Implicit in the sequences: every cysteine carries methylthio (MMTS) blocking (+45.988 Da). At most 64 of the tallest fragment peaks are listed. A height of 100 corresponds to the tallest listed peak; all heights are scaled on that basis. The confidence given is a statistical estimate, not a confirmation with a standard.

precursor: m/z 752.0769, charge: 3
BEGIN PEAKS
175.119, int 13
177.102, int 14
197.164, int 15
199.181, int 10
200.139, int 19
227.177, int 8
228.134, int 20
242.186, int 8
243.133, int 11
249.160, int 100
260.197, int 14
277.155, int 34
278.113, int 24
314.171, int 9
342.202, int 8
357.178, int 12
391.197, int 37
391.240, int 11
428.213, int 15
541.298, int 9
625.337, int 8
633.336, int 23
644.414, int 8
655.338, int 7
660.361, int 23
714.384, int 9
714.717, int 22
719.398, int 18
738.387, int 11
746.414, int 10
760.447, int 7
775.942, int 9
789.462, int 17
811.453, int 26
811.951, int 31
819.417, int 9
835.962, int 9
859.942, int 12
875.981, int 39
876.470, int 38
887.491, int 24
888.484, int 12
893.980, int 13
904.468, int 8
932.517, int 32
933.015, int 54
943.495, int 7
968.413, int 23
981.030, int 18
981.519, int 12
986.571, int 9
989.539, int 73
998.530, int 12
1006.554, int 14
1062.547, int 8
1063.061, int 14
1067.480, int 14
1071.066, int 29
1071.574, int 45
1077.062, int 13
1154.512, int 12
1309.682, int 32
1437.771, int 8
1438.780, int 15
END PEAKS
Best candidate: IYNLEAIKYELDREIMLK
Certainty: 99%
Modifications: none; Formula: C103H168N24O30S; Calculated monoisotopic mass: 2253.2079 Da; Mass error: +0.4 ppm; Matched intensity: 67%; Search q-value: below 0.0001; Source protein: Skin secretory protein xP2-like isoform X1 (LOC103514141, A0A1S3D9I6); Residues: 120-137; Taxon: Diaphorina citri; Stretches of unproven order: Y9-D12, R13-I15, L17-K18
What each peak is: 260.197 y2+; 391.240 y3+; 789.462 y6+; 1309.682 y10+; 655.338 y10++; 1437.771 y11+; 719.398 y11++; 775.942 y12++; 811.453 y13++; 875.981 y14++; 932.517 y15++; 989.539 y16++; 1071.066 y17++; 714.384 y17+++; 277.155 b2+; 391.197 b3+; 633.336 b5+; 242.186 y2-H2O+; 981.030 y16-NH3++; 1062.547 y17-NH3++; 249.160 a2+; 746.414 p-NH3+++; 200.139 int NL-CO; 228.134 int NL; 243.133 int LE; 278.113 int YN; 314.171 int LEA; 357.178 int NLE; 428.213 int NLEA; 714.717 y17+++ iso1; 811.951 y13++ iso1; 933.015 y15++ iso1; 1071.574 y17++ iso1

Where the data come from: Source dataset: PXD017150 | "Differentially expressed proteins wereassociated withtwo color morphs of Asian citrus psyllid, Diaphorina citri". This sample is of Diaphorina citri origin. Digest: trypsin. Instrument used: Q Exactive.